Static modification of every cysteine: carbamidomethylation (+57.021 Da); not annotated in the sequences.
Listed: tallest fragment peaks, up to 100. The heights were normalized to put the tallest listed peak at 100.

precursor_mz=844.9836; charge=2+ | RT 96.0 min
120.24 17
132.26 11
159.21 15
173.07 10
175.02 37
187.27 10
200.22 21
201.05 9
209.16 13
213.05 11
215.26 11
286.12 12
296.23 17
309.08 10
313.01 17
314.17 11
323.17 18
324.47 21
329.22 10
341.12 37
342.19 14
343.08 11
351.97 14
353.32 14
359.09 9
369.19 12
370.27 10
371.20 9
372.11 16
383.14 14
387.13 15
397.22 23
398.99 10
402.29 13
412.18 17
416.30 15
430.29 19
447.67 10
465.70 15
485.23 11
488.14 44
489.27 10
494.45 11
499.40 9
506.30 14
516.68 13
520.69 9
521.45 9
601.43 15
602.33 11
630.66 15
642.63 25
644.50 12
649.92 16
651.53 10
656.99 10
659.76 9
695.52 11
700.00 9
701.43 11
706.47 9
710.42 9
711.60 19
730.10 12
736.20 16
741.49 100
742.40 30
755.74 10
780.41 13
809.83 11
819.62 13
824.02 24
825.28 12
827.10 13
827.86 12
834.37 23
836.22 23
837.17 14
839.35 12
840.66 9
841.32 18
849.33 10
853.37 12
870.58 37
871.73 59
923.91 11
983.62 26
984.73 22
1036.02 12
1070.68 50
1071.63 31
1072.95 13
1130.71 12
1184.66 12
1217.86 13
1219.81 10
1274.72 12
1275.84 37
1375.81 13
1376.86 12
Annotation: 175.02 is y1 +R | 430.29 is y4 +AAL | 644.50 is y6 +TI | 741.49 is y7 +P | 870.58 is y8 +E | 983.62 is y9 +L | 1070.68 is y10 +S | 1217.86 is y11 +F | 1274.72 is y12 +G | 1375.81 is y13 +T | 706.47 is b7 | 341.12 is y3-H2O | 296.23 is b3-H2O | 397.22 is b4-H2O | 601.43 is b6-H2O | 173.07 is a2 | 836.22 is precursor-H2O++ | 120.24 is imm. F | 742.40 is y7 13C | 1071.63 is y10 13C | 1376.86 is y13 13C
Likeliest peptide: LSLTGFSLEPTIAALR, 0.99
Formula: C77H129N19O23
Backbone bonds with an ion: 10 of 15
Precursor neutral mass: 1687.953 Da
Order taken from the database: L1-L3, T11-I12, A13-L15

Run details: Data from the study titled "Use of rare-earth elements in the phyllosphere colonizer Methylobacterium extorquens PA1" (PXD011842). Biological source: Methylorubrum extorquens PA1. Experimental condition: strain: PA1; material: bacterial cells. Cleaved with trypsin. Peptides were fragmented with HCD and the spectra were recorded on Orbitrap Fusion. The fragment scans are low resolution (about ±0.5 m/z).